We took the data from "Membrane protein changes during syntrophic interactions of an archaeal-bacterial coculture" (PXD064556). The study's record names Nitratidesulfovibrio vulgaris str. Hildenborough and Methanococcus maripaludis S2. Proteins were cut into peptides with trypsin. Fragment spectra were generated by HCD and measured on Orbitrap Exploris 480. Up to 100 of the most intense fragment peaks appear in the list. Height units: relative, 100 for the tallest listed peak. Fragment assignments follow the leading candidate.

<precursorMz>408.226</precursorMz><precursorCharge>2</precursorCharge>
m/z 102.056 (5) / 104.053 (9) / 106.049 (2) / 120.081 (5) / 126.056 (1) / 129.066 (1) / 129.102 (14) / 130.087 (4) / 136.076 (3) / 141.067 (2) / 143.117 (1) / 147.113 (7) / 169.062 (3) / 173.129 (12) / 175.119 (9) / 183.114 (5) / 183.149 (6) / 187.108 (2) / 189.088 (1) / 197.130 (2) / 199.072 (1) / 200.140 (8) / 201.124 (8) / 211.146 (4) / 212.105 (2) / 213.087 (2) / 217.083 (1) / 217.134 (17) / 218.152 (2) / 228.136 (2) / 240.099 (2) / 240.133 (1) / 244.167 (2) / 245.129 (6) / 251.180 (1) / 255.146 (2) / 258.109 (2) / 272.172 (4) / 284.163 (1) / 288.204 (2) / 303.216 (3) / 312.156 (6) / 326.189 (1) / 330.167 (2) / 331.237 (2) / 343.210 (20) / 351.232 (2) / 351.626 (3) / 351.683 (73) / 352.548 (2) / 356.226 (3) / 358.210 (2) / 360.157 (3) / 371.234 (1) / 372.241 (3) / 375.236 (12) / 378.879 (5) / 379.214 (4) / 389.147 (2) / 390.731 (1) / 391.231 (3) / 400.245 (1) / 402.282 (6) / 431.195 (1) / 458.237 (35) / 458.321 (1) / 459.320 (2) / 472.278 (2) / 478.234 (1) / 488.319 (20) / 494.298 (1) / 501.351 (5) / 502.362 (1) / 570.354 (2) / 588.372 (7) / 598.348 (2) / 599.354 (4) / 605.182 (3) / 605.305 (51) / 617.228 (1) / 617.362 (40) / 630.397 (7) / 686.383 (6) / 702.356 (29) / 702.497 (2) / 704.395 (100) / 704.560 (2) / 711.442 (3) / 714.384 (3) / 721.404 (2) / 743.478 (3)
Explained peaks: y_1 +R at 175.12, y_2 +P at 272.17, y_3 +A at 343.21, y_4 +D at 458.24, y_5 +F at 605.31, y_6 +P at 702.36, y_6^2 at 351.68, b_2 +IP at 211.15, b_3 +F at 358.21, y_2-NH3 at 255.15, a_2 at 183.15, int. PFD at 360.16, int. PFDA at 431.20, immonium F at 120.08
Candidates, best first:
#1 IPFDAPR 99%
Modifications: none; Monoisotopic mass: 814.4337 Da; Cleavages seen: 6 of 6; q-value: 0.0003; Taxon: Methanococcus maripaludis; Order not shown by the fragments: none